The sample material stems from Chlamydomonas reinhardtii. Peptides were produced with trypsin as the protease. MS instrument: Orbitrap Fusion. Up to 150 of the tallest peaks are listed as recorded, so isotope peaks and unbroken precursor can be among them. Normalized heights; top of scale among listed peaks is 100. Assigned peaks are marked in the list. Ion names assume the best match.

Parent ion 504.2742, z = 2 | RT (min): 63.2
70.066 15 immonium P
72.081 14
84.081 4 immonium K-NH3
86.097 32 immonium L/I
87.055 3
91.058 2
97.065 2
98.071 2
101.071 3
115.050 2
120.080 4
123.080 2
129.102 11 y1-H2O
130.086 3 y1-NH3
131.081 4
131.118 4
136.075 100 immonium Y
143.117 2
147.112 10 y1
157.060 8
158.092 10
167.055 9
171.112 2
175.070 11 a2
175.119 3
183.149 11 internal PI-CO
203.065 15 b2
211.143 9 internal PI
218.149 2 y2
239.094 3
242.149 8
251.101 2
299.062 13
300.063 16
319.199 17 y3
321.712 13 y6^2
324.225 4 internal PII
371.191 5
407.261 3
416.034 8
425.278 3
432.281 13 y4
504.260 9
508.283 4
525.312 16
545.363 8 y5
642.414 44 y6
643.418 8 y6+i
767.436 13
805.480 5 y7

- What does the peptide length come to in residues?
  Peptide length = 9 residues.

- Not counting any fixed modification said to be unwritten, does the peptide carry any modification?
  Nope.

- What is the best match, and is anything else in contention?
  SDYPIITAK
How sure: 99%
Alternatives: -

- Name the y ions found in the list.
  y1, y2, y3, y4, y5, y6 and y7.

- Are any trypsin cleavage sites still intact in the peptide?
  Count: 0.

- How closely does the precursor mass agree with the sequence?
  Calculation gives m/z 504.2740, hence an error of +0.3 ppm.

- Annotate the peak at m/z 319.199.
  That's y3 at m/z 319.199, in other words the last 3 residues (TAK), charge 1+.